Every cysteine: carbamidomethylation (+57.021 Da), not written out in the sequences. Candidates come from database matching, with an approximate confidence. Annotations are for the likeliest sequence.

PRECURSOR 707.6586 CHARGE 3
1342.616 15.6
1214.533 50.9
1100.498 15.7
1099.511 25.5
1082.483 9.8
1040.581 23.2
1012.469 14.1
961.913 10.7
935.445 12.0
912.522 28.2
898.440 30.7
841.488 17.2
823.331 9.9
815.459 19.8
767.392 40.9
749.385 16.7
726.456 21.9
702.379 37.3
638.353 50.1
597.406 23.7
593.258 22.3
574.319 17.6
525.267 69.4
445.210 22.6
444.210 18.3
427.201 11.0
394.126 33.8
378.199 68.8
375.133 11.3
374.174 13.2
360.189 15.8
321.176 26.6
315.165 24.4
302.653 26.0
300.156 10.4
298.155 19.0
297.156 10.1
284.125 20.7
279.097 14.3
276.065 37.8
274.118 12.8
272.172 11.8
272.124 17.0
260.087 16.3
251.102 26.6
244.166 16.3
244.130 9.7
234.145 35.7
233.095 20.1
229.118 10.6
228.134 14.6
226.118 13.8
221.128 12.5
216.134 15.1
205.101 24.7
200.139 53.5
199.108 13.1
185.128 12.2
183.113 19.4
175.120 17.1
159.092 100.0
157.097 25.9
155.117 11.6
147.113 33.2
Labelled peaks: 147.113 y1 +K, 234.145 y2 +S, 321.176 y3 +S, 378.199 y4 +G, 525.267 y5 +F, 638.353 y6 +L, 767.392 y7 +E, 898.440 y8 +M, 1012.469 y9 +N, 1099.511 y10 +S, 1214.533 y11 +D, 1342.616 y12 +K, 200.139 b2 +AK, 315.165 b3 +D, 593.258 b5 +YD, 216.134 y2-H2O, 360.189 y4-H2O, 749.385 y7-H2O, 1082.483 y10-NH3, 183.113 b2-NH3, 297.156 b3-H2O, 445.210 b7-H2O++, 244.130 int. KD, 251.102 int. DY-CO, 279.097 int. DY, 374.174 int. MEL, 375.133 int. NME, 394.126 int. DYD, 159.092 imm(W)
Match: AKDYDWKDSNMELFGSSK (99%)
Modifications: none; Chemical formula: C93H137N23O32S; Error: +0.9 ppm; Bond coverage: 15 of 17; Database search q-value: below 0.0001; Residues the ladder does not order: A1-K2, Y4-D5

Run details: The origin of the sample is Echinococcus multilocularis. Sample conditions: material: metacestode vesicle tissue; method: nanoLC C18, Q Exactive, data-dependent label-free. The protease used was trypsin. Acquired with HCD fragmentation.